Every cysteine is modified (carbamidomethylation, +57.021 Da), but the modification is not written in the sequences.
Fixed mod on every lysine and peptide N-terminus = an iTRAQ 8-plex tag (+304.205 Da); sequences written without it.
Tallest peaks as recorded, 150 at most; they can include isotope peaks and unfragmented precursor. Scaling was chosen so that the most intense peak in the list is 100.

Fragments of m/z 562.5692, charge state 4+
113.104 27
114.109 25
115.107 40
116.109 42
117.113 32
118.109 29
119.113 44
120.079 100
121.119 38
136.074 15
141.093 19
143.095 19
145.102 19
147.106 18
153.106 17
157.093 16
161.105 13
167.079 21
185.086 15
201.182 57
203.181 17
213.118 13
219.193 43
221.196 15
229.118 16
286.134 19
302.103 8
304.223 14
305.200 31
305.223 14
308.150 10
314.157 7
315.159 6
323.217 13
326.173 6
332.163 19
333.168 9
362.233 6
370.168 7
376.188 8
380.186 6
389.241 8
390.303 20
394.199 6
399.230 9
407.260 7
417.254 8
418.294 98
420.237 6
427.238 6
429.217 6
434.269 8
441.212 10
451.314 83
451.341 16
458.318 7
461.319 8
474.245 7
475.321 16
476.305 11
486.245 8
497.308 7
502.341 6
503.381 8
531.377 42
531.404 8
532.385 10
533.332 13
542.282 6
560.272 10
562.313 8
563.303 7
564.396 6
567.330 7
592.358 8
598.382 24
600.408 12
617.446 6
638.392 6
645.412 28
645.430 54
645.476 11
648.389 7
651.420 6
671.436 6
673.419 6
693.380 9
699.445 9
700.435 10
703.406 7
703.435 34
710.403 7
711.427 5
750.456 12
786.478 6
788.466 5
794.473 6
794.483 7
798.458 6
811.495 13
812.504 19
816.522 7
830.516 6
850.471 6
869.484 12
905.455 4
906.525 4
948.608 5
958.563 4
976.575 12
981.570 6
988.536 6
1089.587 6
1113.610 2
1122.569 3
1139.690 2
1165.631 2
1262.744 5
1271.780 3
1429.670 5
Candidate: ILNPSFLDGEASTFK, probability 99%
PTMs: only the fixed ones
Error: +3.1 ppm
Share of listed intensity explained: 38%
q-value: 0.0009
Observed mass: 2246.248 Da
Residues the ladder does not order: P4-F6, L7-A11
Assignments: 113.104 [tag reporter]; 114.109 [tag reporter]; 115.107 [tag reporter]; 116.109 [tag reporter]; 117.113 [tag reporter]; 118.109 [tag reporter]; 119.113 [tag reporter]; 121.119 [tag reporter]; 376.188 [int. FLD]; 390.303 [a1]; 418.294 [b1]; 451.314 [y1]; 503.381 [a2]; 531.377 [b2]; 532.385 [b2 M+1]; 560.272 [int. PSFLD]; 598.382 [y2]; 645.430 [b3]; 699.445 [y3]; 786.478 [y4]; 811.495 [b5-H2O]; 958.563 [b6-H2O]; 976.575 [b6]

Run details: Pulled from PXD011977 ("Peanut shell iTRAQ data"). Source species: Arachis hypogaea. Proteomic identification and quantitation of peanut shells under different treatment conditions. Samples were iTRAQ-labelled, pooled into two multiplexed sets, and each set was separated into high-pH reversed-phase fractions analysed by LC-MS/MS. Experimental condition: run type: fraction series; material: shell; extract: high-pH reversed-phase peptide fraction; itraq channels: mixed treatment conditions. Proteins were digested with trypsin. The mass spectrometer was TripleTOF 5600.